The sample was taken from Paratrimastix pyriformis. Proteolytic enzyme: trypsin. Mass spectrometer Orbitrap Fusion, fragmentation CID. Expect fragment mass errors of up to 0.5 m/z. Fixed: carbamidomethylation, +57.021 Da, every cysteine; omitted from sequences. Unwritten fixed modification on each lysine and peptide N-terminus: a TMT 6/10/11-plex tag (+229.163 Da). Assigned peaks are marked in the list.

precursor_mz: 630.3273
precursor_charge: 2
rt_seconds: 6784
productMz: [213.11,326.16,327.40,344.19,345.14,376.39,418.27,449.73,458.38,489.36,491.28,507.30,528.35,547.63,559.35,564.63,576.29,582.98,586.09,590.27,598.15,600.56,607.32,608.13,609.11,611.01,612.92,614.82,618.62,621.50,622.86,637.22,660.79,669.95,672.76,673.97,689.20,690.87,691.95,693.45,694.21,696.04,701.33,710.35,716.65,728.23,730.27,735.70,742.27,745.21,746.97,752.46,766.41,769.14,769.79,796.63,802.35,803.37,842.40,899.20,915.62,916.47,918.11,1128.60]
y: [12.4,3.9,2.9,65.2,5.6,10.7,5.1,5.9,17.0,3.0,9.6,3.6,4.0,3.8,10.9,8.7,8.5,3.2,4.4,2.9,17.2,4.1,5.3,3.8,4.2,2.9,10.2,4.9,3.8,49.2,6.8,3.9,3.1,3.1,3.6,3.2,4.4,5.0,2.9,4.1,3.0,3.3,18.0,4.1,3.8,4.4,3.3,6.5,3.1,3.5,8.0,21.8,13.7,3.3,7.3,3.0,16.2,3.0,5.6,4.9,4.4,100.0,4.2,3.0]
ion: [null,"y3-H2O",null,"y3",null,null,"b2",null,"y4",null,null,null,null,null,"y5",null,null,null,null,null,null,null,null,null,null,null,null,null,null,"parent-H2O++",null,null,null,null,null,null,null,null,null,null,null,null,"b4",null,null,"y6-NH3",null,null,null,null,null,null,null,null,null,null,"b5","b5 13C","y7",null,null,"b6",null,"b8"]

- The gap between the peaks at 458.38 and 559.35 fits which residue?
  Difference 100.97, in line with threonine (T) (residue mass 101.05).

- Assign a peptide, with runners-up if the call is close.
  - TSPWTNPDL (confident, 99%)